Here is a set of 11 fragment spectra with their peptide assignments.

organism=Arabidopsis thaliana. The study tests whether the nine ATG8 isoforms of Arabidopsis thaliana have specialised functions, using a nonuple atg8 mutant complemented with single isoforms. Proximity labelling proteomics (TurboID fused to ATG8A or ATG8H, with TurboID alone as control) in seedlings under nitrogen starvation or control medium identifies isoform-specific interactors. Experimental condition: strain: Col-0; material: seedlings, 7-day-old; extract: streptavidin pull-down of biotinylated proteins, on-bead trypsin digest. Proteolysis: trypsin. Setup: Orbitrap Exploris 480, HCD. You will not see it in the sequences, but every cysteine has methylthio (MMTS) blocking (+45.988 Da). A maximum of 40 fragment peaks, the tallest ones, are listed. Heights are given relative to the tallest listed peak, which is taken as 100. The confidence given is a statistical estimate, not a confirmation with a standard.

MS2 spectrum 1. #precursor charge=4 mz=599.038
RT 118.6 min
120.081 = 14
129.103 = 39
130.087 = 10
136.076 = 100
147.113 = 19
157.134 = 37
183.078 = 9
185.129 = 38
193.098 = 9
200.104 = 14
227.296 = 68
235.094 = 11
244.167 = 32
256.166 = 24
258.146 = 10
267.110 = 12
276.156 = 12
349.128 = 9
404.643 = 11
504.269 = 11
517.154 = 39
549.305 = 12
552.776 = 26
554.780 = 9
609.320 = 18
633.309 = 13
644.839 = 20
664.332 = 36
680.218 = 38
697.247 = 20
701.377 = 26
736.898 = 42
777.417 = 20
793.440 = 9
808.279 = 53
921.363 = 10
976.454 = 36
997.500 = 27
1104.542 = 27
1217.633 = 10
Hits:
- HETCYQIALAIKDEVEDLEK (confidence 0.99)
Backbone bonds with an ion: 14 of 19
Stretches of unproven order: H1-E2, T3-C4, D13-V15, D17-L18
Labelled peaks: y1-H2O = 129.103 | y1-NH3 = 130.087 | Y immonium = 136.076 | y1 = 147.113 | int IA-CO = 157.134 | int IA = 185.129 | int ALA = 256.166 | y2-H2O = 258.146 | b2 = 267.110 | y2 = 276.156 | b6++ = 404.643 | y4 = 504.269 | b4 = 517.154 | y9++ = 552.776 | y10++ = 609.320 | y5 = 633.309 | y11++ = 644.839 | b5 = 680.218 | y12++ = 701.377 | y13++ = 736.898 | y14++ = 793.440 | b6 = 808.279 | b7 = 921.363 | y8 = 976.454 | y9 = 1104.542 | y10 = 1217.633

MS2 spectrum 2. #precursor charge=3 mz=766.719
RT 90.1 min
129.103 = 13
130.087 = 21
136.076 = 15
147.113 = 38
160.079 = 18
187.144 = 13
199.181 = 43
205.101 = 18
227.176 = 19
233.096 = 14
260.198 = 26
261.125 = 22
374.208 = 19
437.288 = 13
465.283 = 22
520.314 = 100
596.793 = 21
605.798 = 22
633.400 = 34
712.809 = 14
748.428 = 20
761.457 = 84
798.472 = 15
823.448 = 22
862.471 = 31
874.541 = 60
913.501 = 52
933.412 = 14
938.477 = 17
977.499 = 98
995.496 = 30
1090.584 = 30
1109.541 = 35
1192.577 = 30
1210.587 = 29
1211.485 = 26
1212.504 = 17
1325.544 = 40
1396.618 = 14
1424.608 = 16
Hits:
- MTEVNRSDYDNVIGALPYLK (confidence 0.99)
Backbone bonds with an ion: 9 of 19
Stretches of unproven order: M1-T2, E3-D8, Y9-N11, G14-A15, P17-Y18
Labelled peaks: y1-H2O = 129.103 | y1-NH3 = 130.087 | Y immonium = 136.076 | y1 = 147.113 | a2 = 205.101 | b2 = 233.096 | y2 = 260.198 | int PY = 261.125 | int LPY = 374.208 | y4 = 520.314 | y5 = 633.400 | b12++ = 712.809 | y7 = 761.457 | y8 = 874.541 | b8 = 933.412 | b11 = 1325.544 | a12 = 1396.618 | b12 = 1424.608

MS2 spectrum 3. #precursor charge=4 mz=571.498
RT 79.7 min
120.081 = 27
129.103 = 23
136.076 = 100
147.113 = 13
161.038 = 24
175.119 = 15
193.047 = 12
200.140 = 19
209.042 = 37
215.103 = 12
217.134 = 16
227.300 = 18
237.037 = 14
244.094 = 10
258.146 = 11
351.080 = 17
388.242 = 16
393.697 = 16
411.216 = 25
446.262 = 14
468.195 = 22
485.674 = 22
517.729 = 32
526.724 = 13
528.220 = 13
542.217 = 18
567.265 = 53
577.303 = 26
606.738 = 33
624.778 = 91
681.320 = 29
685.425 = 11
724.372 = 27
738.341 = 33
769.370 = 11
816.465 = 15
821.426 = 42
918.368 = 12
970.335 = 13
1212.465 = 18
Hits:
- KDDDHDDELEYSPFMGIEK (confidence 0.90)
Backbone bonds with an ion: 8 of 18
Stretches of unproven order: K1-E8, Y11-S12, G16-E18
Labelled peaks: F immonium = 120.081 | y1-H2O = 129.103 | Y immonium = 136.076 | y1 = 147.113 | y2-H2O = 258.146 | y7++ = 411.216 | y4 = 446.262 | b8++ = 485.674 | b9++ = 542.217 | y5 = 577.303 | b10++ = 606.738 | y6 = 724.372 | y7 = 821.426 | b8 = 970.335 | b10 = 1212.465

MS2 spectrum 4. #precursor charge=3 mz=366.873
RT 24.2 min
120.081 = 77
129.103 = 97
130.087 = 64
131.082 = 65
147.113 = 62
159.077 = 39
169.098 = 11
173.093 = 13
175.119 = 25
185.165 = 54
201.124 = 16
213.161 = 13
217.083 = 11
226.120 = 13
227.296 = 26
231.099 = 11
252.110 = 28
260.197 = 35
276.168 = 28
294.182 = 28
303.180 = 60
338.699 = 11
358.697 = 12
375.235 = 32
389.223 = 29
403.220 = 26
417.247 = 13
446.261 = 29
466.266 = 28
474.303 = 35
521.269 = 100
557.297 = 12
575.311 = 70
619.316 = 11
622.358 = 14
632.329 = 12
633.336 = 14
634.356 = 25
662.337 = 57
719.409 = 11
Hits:
- HNKPGVTAFK (confidence 0.99)
Backbone bonds with an ion: 6 of 9
Stretches of unproven order: H1-N2, G5-V6, T7-A8
Labelled peaks: F immonium = 120.081 | y1-H2O = 129.103 | y1-NH3 = 130.087 | y1 = 147.113 | b2 = 252.110 | y2 = 294.182 | b7-H2O++ = 358.697 | b8++ = 403.220 | y4 = 466.266 | y6 = 622.358 | y7 = 719.409

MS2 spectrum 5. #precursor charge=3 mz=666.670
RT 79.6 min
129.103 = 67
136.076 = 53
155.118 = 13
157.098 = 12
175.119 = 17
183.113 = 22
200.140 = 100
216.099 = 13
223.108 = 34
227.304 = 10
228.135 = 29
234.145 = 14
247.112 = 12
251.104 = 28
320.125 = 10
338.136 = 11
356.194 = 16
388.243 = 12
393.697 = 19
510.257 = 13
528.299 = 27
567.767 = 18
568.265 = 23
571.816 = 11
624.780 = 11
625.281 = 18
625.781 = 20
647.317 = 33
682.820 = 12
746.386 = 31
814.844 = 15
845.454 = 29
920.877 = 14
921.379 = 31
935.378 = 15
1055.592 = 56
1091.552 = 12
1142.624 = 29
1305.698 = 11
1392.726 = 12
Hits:
- NLQSYSYSPIVVHFESK (confidence 0.99)
Backbone bonds with an ion: 11 of 16
Stretches of unproven order: N1-L2, S4-Y5, P9-I10, F14-E15, S16-K17
Labelled peaks: y1-H2O = 129.103 | Y immonium = 136.076 | a2 = 200.140 | int QS = 216.099 | int SY-CO = 223.108 | b2 = 228.135 | y2 = 234.145 | int SY = 251.104 | int SYS-H2O = 320.125 | int SYS = 338.136 | b3 = 356.194 | y4 = 510.257 | y9++ = 528.299 | y10++ = 571.816 | y5 = 647.317 | y6 = 746.386 | y7 = 845.454 | y9 = 1055.592 | y10 = 1142.624 | y11 = 1305.698 | y12 = 1392.726

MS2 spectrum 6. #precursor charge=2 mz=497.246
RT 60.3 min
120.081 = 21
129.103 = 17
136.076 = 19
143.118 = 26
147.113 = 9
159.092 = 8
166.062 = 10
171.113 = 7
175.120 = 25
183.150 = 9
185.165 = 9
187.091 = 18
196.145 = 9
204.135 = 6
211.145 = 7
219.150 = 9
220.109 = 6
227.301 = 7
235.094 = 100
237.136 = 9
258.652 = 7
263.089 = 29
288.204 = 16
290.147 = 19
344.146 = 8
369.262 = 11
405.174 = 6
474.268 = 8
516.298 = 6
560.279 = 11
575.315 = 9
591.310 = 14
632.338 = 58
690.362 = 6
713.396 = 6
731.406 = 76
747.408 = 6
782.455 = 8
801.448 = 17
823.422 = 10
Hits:
- CIVGTGLER (confidence 0.99)
Backbone bonds with an ion: 5 of 8
Stretches of unproven order: C1-I2, G6-E8
Labelled peaks: int GL-CO = 143.118 | int GL = 171.113 | y1 = 175.120 | a2 = 235.094 | b2 = 263.089 | b3-H2O = 344.146 | y4 = 474.268 | y5 = 575.315 | y6 = 632.338 | y7-H2O = 713.396 | y7 = 731.406

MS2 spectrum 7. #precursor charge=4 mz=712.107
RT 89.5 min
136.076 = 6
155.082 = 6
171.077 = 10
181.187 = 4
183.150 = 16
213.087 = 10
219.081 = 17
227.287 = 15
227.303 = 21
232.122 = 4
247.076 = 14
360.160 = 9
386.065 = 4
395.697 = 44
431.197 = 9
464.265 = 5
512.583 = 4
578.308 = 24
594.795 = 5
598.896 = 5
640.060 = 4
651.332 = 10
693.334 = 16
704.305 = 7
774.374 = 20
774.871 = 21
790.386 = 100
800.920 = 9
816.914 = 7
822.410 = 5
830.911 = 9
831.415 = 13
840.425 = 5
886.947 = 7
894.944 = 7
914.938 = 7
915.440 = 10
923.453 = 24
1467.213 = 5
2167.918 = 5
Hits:
- DMLALTHVDVSHNNLQGPIPDNAAFR (confidence 0.90)
Backbone bonds with an ion: 11 of 25
Stretches of unproven order: D1-M2, L5-N14, P18-I19, A23-R26
Labelled peaks: int GP = 155.082 | int PD = 213.087 | a2 = 219.081 | b2 = 247.076 | b3 = 360.160 | y7++ = 395.697 | b4 = 431.197 | y4 = 464.265 | y5 = 578.308 | y6 = 693.334 | b14++ = 774.374 | b14++ isotope = 774.871 | y7 = 790.386 | b15++ = 830.911 | b15++ isotope = 831.415 | b16++ = 894.944 | b17-NH3++ = 914.938 | b17-NH3++ isotope = 915.440 | b17++ = 923.453

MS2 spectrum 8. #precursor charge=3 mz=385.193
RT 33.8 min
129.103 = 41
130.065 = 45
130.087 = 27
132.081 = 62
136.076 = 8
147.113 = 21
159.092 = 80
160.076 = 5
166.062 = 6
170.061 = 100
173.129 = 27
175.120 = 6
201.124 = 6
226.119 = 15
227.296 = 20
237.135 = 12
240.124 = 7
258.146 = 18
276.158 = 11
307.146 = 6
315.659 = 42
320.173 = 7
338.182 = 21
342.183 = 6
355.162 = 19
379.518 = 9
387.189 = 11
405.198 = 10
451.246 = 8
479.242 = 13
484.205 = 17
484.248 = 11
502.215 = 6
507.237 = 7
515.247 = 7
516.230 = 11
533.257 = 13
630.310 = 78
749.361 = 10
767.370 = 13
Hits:
- WTVHPQEEK (confidence 0.99)
Backbone bonds with an ion: 7 of 8
Stretches of unproven order: T2-V3
Labelled peaks: y1-H2O = 129.103 | y1-NH3 = 130.087 | y1 = 147.113 | W immonium = 159.092 | int TV-CO = 173.129 | int TV = 201.124 | int PQ = 226.119 | int VH = 237.135 | y2-H2O = 258.146 | y2 = 276.158 | y5-NH3++ = 307.146 | y5++ = 315.659 | int TVH-H2O = 320.173 | int TVH = 338.182 | int PQE = 355.162 | precursor-NH3+++ = 379.518 | y3-H2O = 387.189 | y3 = 405.198 | int PQEE = 484.205 | y8++ = 484.248 | y4-H2O = 515.247 | y4-NH3 = 516.230 | y4 = 533.257 | y5 = 630.310 | y6 = 767.370

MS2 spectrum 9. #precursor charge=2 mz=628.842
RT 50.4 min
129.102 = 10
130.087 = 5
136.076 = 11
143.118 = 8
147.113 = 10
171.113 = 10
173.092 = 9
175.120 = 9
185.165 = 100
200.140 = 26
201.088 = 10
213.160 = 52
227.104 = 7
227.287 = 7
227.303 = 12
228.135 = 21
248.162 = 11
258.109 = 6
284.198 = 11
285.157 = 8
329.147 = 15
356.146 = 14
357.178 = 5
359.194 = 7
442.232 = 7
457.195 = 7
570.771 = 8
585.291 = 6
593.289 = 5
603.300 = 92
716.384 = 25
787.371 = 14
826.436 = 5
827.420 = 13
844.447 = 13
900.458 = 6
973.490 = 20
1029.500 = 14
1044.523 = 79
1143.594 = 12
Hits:
- IVAEQLPEETK (confidence 0.99)
Backbone bonds with an ion: 8 of 10
Stretches of unproven order: P7-E9
Labelled peaks: y1-H2O = 129.102 | y1-NH3 = 130.087 | int VA-CO = 143.118 | y1 = 147.113 | int VA = 171.113 | int AE-CO = 173.092 | a2 = 185.165 | int AE = 201.088 | b2 = 213.160 | int PE = 227.104 | y2 = 248.162 | int EQ = 258.109 | b3 = 284.198 | int AEQ = 329.147 | int PEE = 356.146 | y3-H2O = 359.194 | int AEQL = 442.232 | int PEET = 457.195 | y5-H2O = 585.291 | y5 = 603.300 | y6 = 716.384 | y7-H2O = 826.436 | y7-NH3 = 827.420 | y7 = 844.447 | y8 = 973.490 | y9 = 1044.523 | y10 = 1143.594

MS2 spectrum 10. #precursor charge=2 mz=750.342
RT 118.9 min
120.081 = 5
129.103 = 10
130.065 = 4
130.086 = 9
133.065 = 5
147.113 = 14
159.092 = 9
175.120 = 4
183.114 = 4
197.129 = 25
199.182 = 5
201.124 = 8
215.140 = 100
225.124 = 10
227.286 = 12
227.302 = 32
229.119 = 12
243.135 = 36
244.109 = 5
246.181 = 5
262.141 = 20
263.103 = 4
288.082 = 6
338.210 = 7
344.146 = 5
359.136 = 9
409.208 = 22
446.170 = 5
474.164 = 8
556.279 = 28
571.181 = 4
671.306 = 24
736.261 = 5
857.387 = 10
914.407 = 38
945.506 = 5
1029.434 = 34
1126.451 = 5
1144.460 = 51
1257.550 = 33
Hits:
- ELLDDGWDFFDK (confidence 0.90)
Backbone bonds with an ion: 10 of 11
Stretches of unproven order: E1-L2
Labelled peaks: F immonium = 120.081 | y1-H2O = 129.103 | y1-NH3 = 130.086 | y1 = 147.113 | W immonium = 159.092 | int LD-CO = 201.124 | a2 = 215.140 | b2-H2O = 225.124 | int LD = 229.119 | b2 = 243.135 | int GW = 244.109 | y2 = 262.141 | int DF = 263.103 | int DDG = 288.082 | b3-H2O = 338.210 | int LDD = 344.146 | int DGW = 359.136 | y3 = 409.208 | int DDGW = 474.164 | y4 = 556.279 | y5 = 671.306 | y6 = 857.387 | y7 = 914.407 | y8 = 1029.434 | y9-H2O = 1126.451 | y9 = 1144.460 | y10 = 1257.550

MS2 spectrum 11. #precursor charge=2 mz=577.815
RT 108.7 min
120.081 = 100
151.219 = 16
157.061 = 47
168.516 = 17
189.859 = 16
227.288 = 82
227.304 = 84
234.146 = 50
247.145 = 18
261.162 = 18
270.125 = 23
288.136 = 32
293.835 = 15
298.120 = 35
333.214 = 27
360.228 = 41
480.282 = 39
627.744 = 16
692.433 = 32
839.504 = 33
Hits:
- EWFIVFVSK (confidence 0.99)
Backbone bonds with an ion: 5 of 8
Stretches of unproven order: E1-W2, I4-V5, S8-K9
Labelled peaks: F immonium = 120.081 | y2 = 234.146 | int VF = 247.145 | int FI = 261.162 | a2 = 288.136 | b2-H2O = 298.120 | y3 = 333.214 | int FIV = 360.228 | y4 = 480.282 | y6 = 692.433 | y7 = 839.504